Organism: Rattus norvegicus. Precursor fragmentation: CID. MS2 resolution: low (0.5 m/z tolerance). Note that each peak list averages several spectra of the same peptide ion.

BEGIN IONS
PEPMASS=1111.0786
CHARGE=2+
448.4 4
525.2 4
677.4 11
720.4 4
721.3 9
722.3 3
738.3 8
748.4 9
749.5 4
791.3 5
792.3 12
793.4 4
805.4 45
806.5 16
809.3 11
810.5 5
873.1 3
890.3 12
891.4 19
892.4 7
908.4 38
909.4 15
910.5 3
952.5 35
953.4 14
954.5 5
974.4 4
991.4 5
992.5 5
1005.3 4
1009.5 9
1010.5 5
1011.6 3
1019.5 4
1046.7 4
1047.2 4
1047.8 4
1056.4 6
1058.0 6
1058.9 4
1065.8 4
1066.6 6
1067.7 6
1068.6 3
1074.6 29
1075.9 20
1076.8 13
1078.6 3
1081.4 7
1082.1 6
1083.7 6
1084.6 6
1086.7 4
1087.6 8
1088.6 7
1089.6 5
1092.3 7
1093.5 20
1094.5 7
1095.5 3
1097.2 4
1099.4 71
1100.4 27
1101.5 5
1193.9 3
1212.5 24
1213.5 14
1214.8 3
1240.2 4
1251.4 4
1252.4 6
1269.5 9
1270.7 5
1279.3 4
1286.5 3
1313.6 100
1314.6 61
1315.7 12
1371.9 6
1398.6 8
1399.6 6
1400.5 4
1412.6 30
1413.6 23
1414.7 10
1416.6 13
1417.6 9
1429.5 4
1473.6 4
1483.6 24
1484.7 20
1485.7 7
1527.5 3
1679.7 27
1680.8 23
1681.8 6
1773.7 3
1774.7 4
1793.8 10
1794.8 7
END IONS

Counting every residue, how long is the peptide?
Its length is 22 residues.

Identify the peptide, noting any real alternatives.
GAGLENPVAVTIFFGANDSTLK, probability 0.99

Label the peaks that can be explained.
y6 677.4 | y7 748.4 | y8 805.4 | y9 952.5 | y10 1099.4 | y11 1212.5 | y12 1313.6 | y13 1412.6 | y14 1483.6 | y16 1679.7 | y17 1793.8 | b8 738.3 | b9 809.3 | b10 908.4 | b11 1009.5 | b13 1269.5 | b14 1416.6 | b15 1473.6 | b18 1773.7 | y10-H2O 1081.4 | b6-NH3 525.2 | b8-NH3 721.3 | b9-H2O 791.3 | b9-NH3 792.3 | b10-H2O 890.3 | b10-NH3 891.4 | b11-H2O 991.4 | b14-H2O 1398.6 | b8-NH3 isotope 722.3 | y7 isotope 749.5 | b9-NH3 isotope 793.4 | y8 isotope 806.5 | b10-NH3 isotope 892.4 | b10 isotope 909.4 | y9 isotope 953.4 | b11 isotope 1010.5 | y10 isotope 1100.4 | y11 isotope 1213.5 | b13 isotope 1270.7 | y12 isotope 1314.6 | y13 isotope 1413.6 | b14 isotope 1417.6 | y14 isotope 1484.7 | y16 isotope 1680.8 | b18 isotope 1774.7 | y17 isotope 1794.8

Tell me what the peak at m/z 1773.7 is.
What appears at m/z 1773.7 is b18, namely the first 18 residues (GAGLENPVAVTIFFGAND), charge 1+.

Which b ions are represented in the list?
b8, b9, b10, b11, b13, b14, b15 and b18.

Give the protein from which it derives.
Isoamyl acetate-hydrolyzing esterase 1 homolog (Iah1, Q711G3), residues 73 to 94.

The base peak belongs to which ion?
Peak at m/z 1313.6, assigned y12: the last 12 residues (TIFFGANDSTLK), charge 1+.